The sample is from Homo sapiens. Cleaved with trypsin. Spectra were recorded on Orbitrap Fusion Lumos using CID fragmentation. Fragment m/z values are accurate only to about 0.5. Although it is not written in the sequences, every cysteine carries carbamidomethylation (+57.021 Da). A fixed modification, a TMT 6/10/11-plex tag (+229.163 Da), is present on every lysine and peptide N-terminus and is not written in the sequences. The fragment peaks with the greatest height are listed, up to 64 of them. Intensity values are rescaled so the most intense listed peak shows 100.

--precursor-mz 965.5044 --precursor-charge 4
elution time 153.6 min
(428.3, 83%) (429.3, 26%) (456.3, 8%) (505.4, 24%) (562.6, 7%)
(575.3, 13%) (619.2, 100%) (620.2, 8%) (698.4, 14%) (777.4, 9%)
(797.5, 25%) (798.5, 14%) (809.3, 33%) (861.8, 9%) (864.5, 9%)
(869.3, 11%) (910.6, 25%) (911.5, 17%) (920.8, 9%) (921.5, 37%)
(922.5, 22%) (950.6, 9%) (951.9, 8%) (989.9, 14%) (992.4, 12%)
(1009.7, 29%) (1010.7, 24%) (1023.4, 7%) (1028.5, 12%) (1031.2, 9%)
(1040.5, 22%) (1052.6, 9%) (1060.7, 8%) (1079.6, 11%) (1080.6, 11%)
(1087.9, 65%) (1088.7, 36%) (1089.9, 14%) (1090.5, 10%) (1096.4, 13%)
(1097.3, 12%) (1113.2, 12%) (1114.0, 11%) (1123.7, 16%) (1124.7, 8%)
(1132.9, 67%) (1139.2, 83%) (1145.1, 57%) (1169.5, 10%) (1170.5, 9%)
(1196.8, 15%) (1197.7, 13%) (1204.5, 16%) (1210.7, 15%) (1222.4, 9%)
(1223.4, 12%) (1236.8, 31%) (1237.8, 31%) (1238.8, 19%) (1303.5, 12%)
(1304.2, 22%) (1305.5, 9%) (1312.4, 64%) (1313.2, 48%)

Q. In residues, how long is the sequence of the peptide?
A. Number of residues: 35.

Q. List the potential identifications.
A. LLNQVLVNLPTSISQQTIAETDGDSAGSDSFPVGR
Assignment confidence: 99%

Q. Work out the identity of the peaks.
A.
428.3: y4
575.3: y5
777.4: y7
864.5: y8
921.5: y9
992.4: y10
1079.6: y11
1113.2: y22++
1169.5: y23++
1312.4: y26++
456.3: b2
698.4: b4
797.5: b5
910.6: b6
1009.7: b7
1123.7: b8
562.6: b8++
1236.8: b9
1196.8: b20++
1031.2: b17-H2O++
1087.9: b18-H2O++
429.3: y4 13C
798.5: b5 13C
911.5: b6 13C
922.5: y9 13C
1124.7: b8 13C

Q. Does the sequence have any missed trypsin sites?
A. Missed sites: 0.

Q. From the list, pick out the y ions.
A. y4, y5, y7, y8, y9, y10, y11, y22, y23 and y26.

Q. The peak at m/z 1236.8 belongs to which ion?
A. m/z 1236.8 = b9; the first 9 residues (LLNQVLVNL), charge 1+.

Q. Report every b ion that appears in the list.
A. b2, b4, b5, b6, b7, b8, b9 and b20.